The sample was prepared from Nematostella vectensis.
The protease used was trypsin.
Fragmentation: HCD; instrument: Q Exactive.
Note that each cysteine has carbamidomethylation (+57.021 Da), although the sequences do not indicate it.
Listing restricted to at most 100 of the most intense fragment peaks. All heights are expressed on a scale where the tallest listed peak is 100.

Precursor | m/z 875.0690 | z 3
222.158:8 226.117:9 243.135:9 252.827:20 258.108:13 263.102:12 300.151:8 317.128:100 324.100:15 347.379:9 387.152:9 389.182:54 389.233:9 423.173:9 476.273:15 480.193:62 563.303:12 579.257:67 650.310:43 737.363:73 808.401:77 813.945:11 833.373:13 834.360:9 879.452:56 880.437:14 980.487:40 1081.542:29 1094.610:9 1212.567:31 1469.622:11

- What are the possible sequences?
  [Carbamyl]-LCYVALDFEQEMTTAASSSSLEK - 85%

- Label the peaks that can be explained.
  243.14 int(LE)
258.11 int(EQ)
263.10 int(DF)
317.13 b2
324.10 int(CY)
387.15 int(EQE)
389.23 y3
476.27 y4
480.19 b3
563.30 y5
579.26 b4
737.36 y7
808.40 y8
879.45 y9
980.49 y10
1081.54 y11
1212.57 y12

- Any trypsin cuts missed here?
  Zero missed sites.

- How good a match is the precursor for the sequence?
  Expected m/z 875.0683; deviation +0.9 ppm.

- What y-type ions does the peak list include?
  y3, y4, y5, y7, y8, y9, y10, y11 and y12.

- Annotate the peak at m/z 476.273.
  Assignment for m/z 476.273: y4, i.e. the last 4 residues (SLEK), charge 1+.